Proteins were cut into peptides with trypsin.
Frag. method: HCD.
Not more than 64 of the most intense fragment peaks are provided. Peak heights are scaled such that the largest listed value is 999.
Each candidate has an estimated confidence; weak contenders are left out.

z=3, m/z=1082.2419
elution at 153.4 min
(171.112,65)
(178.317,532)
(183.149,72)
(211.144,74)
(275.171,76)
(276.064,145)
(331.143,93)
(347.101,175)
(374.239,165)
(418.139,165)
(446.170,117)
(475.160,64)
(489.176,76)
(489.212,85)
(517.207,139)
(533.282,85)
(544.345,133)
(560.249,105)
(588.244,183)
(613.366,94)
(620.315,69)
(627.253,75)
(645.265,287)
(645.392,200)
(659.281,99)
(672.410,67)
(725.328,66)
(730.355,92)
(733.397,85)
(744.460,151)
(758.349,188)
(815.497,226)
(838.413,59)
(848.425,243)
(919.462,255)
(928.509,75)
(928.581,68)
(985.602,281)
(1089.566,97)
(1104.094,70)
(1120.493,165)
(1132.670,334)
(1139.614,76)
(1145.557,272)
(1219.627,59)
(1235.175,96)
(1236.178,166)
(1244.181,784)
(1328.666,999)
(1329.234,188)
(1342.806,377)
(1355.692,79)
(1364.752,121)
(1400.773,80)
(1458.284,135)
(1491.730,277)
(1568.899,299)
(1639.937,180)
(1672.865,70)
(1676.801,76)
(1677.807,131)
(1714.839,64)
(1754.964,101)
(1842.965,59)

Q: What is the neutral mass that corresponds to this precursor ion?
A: That works out to 3243.704 Da: (m/z − 1.00728) × 3.

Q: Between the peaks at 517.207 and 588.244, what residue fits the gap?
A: The gap is 71.037, which matches alanine (A), residue mass 71.037.

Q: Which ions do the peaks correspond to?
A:
ion	m/z
b2	171.112
int. IP-CO	183.149
int. IP	211.144
y2	275.171
int. C[Carbamidomethyl]D	276.064
b3	331.143
int. C[Carbamidomethyl]DA	347.101
y3	374.239
int. C[Carbamidomethyl]DAA	418.139
b4	446.170
a5	489.212
b5	517.207
int. PLAGGH	533.282
y5	544.345
a6	560.249
b6	588.244
b7-H2O	627.253
b7	645.265
y6	645.392
a8	730.355
y7	744.460
b8	758.349
y8	815.497
y9	928.581
y10	985.602
y11	1132.670
y25-H2O++	1235.175
y25++	1244.181
y27++	1329.234
y13	1342.806
y28++	1364.752
y15	1568.899
y16	1639.937
b18	1676.801
b18 isotope	1677.807
y17	1754.964

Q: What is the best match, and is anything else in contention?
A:
* AVC[Carbamidomethyl]DAAGIPLAGGHSIDAPEPIFGLAVTGIVQK	99%

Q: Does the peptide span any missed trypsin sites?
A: The peptide contains none.

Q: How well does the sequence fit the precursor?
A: The error is +2.4 ppm, given a calculated m/z of 1082.2393.

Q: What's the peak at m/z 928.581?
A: That peak, m/z 928.581, is y9: the last 9 residues (LAVTGIVQK), charge 1+.